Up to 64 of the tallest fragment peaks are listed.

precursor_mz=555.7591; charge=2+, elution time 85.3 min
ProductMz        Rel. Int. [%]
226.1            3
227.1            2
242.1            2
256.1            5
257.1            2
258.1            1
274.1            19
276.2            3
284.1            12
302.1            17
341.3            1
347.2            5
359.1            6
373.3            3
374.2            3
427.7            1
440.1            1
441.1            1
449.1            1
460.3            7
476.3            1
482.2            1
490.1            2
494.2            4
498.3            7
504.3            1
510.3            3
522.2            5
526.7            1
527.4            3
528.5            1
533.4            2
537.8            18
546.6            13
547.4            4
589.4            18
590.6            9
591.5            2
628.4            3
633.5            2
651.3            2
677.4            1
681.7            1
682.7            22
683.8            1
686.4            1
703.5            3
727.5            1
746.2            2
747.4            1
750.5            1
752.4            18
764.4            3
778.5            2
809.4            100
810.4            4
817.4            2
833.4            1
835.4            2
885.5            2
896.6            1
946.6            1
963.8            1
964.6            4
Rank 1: N(deam)WGYELAEK
Probability correct: 0.99
Modified residues: deamidation on N1
Precursor error: +0.6 ppm
Intensity explained: 66%
Bond coverage: 8 of 8
Protein's organism: Bacillus subtilis
Stretches of unproven order: none
Labelled peaks:
809.4: y7
274.1: a2
752.4: y6
589.4: y5
302.1: b2
546.6: parent-H2O^2
284.1: b2-H2O
460.3: y4
498.3: y8^2
359.1: b3
347.2: y3
522.2: b4
494.2: a4
810.4: y7 isotope
964.6: b8
276.2: y2
764.4: b6
835.4: b7
651.3: b5

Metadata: The sample derives from Bacillus subtilis subsp. subtilis str. 168. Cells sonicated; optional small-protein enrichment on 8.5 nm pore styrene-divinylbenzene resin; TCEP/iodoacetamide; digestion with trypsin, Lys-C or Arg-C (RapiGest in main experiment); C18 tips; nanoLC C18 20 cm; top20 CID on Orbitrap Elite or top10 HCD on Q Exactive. Experimental condition: strain: 168 trp+; material: cells; extract: trypsin digest; method: LTQ Orbitrap Elite, CID. Proteolytic enzyme: trypsin. Fragmented using CID. The fragment scans are low resolution (about ±0.5 m/z).